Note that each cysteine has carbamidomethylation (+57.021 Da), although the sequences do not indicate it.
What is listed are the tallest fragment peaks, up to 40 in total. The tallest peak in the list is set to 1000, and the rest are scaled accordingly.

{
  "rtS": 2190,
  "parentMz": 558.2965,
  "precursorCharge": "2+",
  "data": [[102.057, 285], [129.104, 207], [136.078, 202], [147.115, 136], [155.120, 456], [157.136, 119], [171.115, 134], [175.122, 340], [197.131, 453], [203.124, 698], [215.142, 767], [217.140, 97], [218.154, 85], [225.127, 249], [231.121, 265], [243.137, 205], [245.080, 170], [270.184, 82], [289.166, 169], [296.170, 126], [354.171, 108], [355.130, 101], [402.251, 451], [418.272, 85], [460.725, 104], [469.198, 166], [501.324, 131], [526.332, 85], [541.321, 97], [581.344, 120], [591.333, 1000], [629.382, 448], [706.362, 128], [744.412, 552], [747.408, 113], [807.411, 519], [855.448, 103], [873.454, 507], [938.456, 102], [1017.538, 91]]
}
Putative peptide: ELEDAGVINR
Probability correct: 99%
Mods: none
Theoretical neutral mass: 1114.5619 Da
Precursor mass error: +14.9 ppm
Intensity explained: 47%
Backbone bonds with an ion: 7 of 9
Measured neutral mass: 1114.578 Da
Order not shown by the fragments: E1-L2, A5-G6
Fragment assignments:
175.12: y1
289.17: y2
402.25: y3
501.32: y4
629.38: y6
744.41: y7
873.45: y8
243.14: b2
541.32: y5-NH3
855.45: y8-H2O
225.13: b2-H2O
354.17: b3-H2O
469.20: b4-H2O
102.06: a1
215.14: a2
245.08: internal-ED
270.18: internal-GVI

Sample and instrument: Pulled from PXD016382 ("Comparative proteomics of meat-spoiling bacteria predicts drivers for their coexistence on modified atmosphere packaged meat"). Digestion protease: trypsin. MS2 spectra: HCD, acquired on Q Exactive HF-X.